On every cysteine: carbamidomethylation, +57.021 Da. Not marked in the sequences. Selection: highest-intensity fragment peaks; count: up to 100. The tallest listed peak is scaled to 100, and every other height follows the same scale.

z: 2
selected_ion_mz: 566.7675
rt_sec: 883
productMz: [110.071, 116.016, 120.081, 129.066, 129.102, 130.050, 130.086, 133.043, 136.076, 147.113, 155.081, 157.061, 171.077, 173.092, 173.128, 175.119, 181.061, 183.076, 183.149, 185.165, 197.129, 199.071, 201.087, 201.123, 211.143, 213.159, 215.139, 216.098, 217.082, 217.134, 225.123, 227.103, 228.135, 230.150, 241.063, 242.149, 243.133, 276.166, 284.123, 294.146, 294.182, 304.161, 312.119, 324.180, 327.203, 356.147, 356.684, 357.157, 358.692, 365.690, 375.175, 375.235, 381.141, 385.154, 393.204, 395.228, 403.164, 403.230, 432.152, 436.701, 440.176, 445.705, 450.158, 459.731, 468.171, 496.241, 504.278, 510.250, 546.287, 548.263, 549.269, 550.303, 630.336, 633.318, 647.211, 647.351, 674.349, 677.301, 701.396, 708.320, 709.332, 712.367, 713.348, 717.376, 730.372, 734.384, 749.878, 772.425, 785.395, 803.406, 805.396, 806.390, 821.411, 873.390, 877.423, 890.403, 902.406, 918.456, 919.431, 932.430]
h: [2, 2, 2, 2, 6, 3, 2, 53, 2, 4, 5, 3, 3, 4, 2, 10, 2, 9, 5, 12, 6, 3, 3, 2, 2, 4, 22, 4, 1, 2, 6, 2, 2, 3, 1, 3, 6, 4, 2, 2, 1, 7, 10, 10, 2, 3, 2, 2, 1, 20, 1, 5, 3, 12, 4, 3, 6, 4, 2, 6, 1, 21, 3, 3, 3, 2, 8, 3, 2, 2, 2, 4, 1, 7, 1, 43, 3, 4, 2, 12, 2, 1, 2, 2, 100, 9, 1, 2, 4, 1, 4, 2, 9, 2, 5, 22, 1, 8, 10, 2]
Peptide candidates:
1. ELCPEEVTR | 99%
Calculated monoisotopic mass: 1131.5230 Da | Precursor error: -2.3 ppm | Stretches of unproven order: E1-L2
Matched peaks: {"133.043": "C(cam) immonium", "173.128": "int(VT-CO)", "175.119": "y1", "201.123": "int(VT)", "215.139": "a2", "225.123": "b2-H2O", "227.103": "int(PE)", "243.133": "b2", "276.166": "y2", "356.147": "int(PEE)", "356.684": "y6-H2O++", "365.690": "y6++", "375.235": "y3", "385.154": "b3-H2O", "403.164": "b3", "436.701": "y7-H2O++", "445.705": "y7++", "504.278": "y4", "633.318": "y5", "712.367": "y6-H2O", "713.348": "y6-NH3", "730.372": "y6", "890.403": "y7"}
Further peaks fit a co-eluting peptide: VINMQDANVK, 2+, precursor 566.30. Ions: y1 147.113, b2 213.159, b3 327.203, y5 546.287, y6 674.349, y8 919.431

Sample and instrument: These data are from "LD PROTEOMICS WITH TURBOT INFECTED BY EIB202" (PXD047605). The sample was taken from Scophthalmus maximus. Conditions of this sample: material: liver lipid droplets; time: 48 hours post-injection; treatment: PBS injection (control). Digest: trypsin. These are HCD spectra acquired on Q Exactive HF.